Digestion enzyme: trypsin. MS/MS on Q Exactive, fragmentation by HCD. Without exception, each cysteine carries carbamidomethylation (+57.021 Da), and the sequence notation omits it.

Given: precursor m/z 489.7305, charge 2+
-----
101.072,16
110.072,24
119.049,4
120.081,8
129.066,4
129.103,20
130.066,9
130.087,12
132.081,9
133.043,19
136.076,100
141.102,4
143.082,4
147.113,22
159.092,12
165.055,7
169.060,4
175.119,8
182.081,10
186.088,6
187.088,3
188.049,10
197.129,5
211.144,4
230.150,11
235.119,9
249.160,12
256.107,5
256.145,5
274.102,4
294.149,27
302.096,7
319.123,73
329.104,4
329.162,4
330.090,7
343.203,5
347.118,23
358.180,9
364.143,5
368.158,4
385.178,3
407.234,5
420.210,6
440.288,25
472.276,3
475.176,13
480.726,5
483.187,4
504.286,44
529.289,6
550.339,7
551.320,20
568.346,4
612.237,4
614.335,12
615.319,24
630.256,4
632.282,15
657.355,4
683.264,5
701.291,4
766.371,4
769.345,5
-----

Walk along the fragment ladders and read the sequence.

The precursor appears at m/z 489.7305 with charge 2+; its neutral mass is 977.446 Da.

y series (read from the C-terminus; start 19.018, water plus a proton):
y1 147.113: +128.095 = K
y2 294.149: +147.036 = M(+15.99)
y3 407.234: +113.085 = L/I
y4 504.286: +97.052 = P
From: last y ion; to: whole peptide (MH+); difference: 474.17 = a stretch that the mass alone does not identify

The b ladder begins at 1.007 (a proton) and is read from the N-terminus:
b2 347.118: +346.111 = a gap consistent with C(+57.02) + W
b3 475.176: +128.058 = Q

From these steps alone: {346.111}QPLM(ox)K. L = Leu or Ile.

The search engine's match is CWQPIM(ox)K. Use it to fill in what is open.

346.111 Da is C(cam)W, whose residues add up to 346.110.
Whole peptide: calculated 977.446 Da, measured 977.446.

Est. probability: 99%
Peak assignments:
mz,ion
101.072,imm Q
129.103,y1-H2O
130.087,y1-NH3
133.043,a1
147.113,y1
159.092,imm W
230.150,y2-CH4SO
294.149,y2
319.123,a2
329.104,b2-H2O
347.118,b2
358.180,int(PIM(ox))
407.234,y3
440.288,y4-CH4SO
475.176,b3
480.726,parent-H2O++
504.286,y4
568.346,y5-CH4SO
615.319,y5-NH3